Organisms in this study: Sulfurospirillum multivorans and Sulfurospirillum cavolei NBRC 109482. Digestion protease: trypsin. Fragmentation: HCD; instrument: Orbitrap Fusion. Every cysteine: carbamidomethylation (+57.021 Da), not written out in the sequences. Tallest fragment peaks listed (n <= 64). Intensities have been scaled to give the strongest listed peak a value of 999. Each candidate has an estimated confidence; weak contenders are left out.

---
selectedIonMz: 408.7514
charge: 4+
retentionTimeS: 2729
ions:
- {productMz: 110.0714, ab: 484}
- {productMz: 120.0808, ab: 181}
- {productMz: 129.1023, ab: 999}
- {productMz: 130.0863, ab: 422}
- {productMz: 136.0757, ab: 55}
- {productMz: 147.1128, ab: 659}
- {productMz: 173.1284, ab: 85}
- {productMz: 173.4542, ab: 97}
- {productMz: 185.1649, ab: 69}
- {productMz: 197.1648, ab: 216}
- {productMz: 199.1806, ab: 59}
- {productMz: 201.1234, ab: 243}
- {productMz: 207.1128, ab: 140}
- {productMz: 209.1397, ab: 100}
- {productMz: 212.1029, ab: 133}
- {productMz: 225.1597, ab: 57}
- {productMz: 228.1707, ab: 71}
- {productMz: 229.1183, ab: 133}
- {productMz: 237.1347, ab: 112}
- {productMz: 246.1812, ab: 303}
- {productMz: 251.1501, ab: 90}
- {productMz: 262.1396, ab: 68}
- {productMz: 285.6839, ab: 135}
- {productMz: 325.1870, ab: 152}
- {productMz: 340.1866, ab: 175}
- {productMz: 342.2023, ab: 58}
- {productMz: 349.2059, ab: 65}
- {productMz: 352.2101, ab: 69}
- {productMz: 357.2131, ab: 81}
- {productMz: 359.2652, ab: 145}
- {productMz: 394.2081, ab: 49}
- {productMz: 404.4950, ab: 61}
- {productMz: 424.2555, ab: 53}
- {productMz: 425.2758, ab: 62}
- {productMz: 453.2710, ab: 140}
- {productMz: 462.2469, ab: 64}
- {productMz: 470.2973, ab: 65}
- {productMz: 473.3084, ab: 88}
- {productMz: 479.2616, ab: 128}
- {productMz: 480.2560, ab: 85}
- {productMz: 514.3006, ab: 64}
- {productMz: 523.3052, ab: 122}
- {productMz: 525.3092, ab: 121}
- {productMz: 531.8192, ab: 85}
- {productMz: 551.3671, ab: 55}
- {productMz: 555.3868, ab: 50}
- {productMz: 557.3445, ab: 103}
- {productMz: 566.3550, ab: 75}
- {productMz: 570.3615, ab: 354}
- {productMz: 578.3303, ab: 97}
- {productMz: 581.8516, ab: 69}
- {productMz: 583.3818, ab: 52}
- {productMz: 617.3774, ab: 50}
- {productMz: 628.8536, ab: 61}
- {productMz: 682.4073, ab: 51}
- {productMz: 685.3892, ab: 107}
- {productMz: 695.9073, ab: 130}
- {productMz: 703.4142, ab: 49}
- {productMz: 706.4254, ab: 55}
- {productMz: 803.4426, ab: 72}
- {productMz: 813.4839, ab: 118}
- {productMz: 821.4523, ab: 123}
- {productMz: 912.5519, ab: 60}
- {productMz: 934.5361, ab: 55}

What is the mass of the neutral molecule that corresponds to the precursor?
With 1.00728 as the proton mass, (m/z − 1.00728) × 4 = 1630.976 Da.

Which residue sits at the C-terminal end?
K, lysine.

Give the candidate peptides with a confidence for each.
KIDLLHVKDPNLVK
Conf.: 0.99

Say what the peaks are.
147.1128  y1
246.1812  y2
359.2652  y3
473.3084  y4
570.3615  y5
285.6839  y5^2
685.3892  y6
813.4839  y7
912.5519  y8
525.3092  y9^2
581.8516  y10^2
695.9073  y12^2
357.2131  b3
470.2973  b4
583.3818  b5
531.8192  b9^2
129.1023  y1-18
130.0863  y1-17
228.1707  y2-18
225.1597  b2-17
340.1866  b3-17
453.2710  b4-17
566.3550  b5-17
703.4142  b6-17
352.2101  b6-17^2
523.3052  b9-17^2
628.8536  b11-17^2
555.3868  a5
404.4950  parent-17^4
201.1234  int(ID-28)
209.1397  int(HV-28)
212.1029  int(PN)
229.1183  int(ID)
237.1347  int(HV)
251.1501  int(LH)
325.1870  int(PNL)
342.2023  int(IDL)
424.2555  int(PNLV)
479.2616  int(DLLH)
480.2560  int(HVKD)
110.0714  Imm-H

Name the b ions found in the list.
b3, b4, b5 and b9.